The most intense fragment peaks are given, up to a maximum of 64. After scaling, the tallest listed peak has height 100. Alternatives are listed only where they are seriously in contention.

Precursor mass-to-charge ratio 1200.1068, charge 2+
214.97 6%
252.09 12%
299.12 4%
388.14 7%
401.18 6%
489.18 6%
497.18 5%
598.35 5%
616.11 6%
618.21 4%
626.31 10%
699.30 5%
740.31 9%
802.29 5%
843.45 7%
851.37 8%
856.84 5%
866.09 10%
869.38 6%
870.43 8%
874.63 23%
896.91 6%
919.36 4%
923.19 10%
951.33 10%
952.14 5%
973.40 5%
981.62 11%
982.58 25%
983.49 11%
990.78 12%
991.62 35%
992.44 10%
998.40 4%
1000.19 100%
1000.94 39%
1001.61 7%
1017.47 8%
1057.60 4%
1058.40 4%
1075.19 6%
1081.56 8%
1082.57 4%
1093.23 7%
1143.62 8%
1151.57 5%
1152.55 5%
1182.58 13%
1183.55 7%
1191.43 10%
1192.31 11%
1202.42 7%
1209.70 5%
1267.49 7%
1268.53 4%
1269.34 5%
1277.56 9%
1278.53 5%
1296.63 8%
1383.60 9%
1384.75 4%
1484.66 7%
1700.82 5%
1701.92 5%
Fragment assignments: 214.97 b(2) | 252.09 y(2) | 388.14 y(3) | 401.18 b(4) | 489.18 y(4) | 626.31 y(5) | 699.30 b(8) | 740.31 y(6) | 851.37 y(7)-H2O or y(15)²⁺ | 869.38 y(7) | 923.19 y(17)²⁺ | 951.33 y(18)²⁺ | 982.58 y(8) | 983.49 y(8) iso1 | 998.40 b(11)-H2O | 1000.19 y(19)²⁺ | 1057.60 y(20)²⁺ | 1081.56 y(9) | 1082.57 y(9) iso1 | 1143.62 y(22)²⁺ | 1209.70 y(10) | 1296.63 y(11) | 1383.60 y(12) | 1384.75 y(12) iso1 | 1484.66 y(13) | 1700.82 y(15) | 1701.92 y(15) iso1
Possible identities:
- LTADPGGSSETSSQVLENHTK[+8.0142]PK[+8.0142] (99%)
PTMs: a heavy SILAC label on K21 and a heavy SILAC label on K23
Molecular formula: C87[13C]12H163N25[15N]4O39
Calculated monoisotopic mass: 2398.1947 Da
Mass error: +1.8 ppm
Explained intensity: 48%
Backbone bonds with an ion: 19 of 22
From protein: DNA repair protein complementing XP-C cells (XPC, Q01831)
Organism: Homo sapiens

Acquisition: Sample from Homo sapiens. Mass spectrometer: Orbitrap Fusion. The fragment scans are low resolution (about ±0.5 m/z).